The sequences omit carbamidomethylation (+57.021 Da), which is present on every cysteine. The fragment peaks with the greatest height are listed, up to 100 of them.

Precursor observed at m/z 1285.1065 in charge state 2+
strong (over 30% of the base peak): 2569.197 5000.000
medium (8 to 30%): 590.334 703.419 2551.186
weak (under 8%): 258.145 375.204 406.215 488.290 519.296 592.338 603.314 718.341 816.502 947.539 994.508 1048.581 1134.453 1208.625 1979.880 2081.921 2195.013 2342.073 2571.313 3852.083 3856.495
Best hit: LNFIDDGDDENLCTMIIALMQK (confident, 99%)
Modified residues: only the fixed ones
Precursor mass error: +2.9 ppm
Intensity explained: 75%
Order taken from the database: L1-N2, G7-E10, N11-L12, M20-K22
Ions assigned: 406.22 [y3], 519.30 [y4], 590.33 [y5], 703.42 [y6], 816.50 [y7], 947.54 [y8], 1048.58 [y9], 1208.63 [y10], 2081.92 [y18], 2195.01 [y19], 2342.07 [y20], 375.20 [b3], 488.29 [b4], 603.31 [b5], 718.34 [b6], 1134.45 [b10], 1979.88 [b17], 258.15 [y2-NH3], 2569.20 [precursor]

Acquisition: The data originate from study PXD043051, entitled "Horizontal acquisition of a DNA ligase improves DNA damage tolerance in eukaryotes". Organism of origin: Adineta vaga. Sample details: material: whole animal soluble protein extract. Protease: trypsin. The peptides were measured on timsTOF Pro.